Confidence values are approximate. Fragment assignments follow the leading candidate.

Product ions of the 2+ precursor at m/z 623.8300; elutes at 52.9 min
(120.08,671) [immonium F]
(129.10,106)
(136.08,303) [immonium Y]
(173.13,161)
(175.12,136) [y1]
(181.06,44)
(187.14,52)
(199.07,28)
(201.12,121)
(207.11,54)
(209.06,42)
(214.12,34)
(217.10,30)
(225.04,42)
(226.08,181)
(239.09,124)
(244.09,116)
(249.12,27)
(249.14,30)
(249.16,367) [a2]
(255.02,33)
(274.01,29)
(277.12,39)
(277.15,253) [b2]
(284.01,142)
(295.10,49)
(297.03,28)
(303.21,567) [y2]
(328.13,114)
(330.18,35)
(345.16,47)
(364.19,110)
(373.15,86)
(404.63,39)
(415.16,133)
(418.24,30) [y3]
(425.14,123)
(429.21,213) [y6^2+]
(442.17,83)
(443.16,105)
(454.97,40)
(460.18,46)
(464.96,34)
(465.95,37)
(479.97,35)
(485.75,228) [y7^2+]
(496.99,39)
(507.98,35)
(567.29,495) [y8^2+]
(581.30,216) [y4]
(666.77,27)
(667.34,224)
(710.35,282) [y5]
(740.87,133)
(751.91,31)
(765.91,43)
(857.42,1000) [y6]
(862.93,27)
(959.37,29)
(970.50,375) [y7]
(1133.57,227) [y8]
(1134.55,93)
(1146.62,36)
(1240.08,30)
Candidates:
1. IYIFEYDKR | very high, 99%
Mods: none
Molecular formula: C60H87N13O16
Calculated monoisotopic mass: 1245.6394 Da
Precursor mass error: +4.9 ppm
Share of listed intensity explained: 62%
Bonds covered: 8 of 8
Source protein: EEF1A lysine methyltransferase 1 (EEF1AKMT1, Q8WVE0)
Protein's organism: Homo sapiens
Stretches of unproven order: none

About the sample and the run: The sample comes from Homo sapiens. Fragmentation method: HCD.